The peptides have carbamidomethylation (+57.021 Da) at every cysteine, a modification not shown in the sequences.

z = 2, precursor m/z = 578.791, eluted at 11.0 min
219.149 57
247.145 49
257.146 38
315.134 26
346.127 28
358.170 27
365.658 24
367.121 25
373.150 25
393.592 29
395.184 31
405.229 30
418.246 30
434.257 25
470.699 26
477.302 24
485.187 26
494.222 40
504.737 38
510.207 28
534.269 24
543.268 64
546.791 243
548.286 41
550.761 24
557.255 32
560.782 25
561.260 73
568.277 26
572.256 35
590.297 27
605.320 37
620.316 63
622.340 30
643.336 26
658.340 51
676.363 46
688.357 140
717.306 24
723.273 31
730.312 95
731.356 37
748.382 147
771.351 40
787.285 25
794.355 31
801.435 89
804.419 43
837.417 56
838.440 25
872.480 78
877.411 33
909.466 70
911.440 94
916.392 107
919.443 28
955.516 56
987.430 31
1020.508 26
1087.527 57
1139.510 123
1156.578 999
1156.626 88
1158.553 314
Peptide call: HM(ox)AIVGELDR - highly likely
Mods: oxidation on M2; Calculated monoisotopic mass: 1155.5706 Da; Share of listed intensity explained: 37%; Bonds covered: 3 of 9; Precursor neutral mass: 1155.567 Da; Order not fixed by the main ion series: H1-M2, V5-R10
Annotation:
| m/z | ion |
|---|---|
| 688.357 | y6 |
| 801.435 | y7 |
| 872.480 | y8 |
| 572.256 | y5-NH3 |
| 955.516 | y9-CH4SO |
| 546.791 | precursor-CH4SO(2+) |
| 1156.578 | precursor |

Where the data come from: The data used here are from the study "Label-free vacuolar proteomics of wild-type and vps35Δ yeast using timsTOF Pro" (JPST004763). The sample analysed here came from Saccharomyces cerevisiae. Vacuoles were isolated from wild-type and vps35 deletion Saccharomyces cerevisiae grown to stationary phase and analysed by label-free proteomics. The aim was to identify retromer cargoes that accumulate in vacuoles when the retromer subunit Vps35 is missing. Enzymatic digestion was performed using trypsin. Data were collected on timsTOF Pro.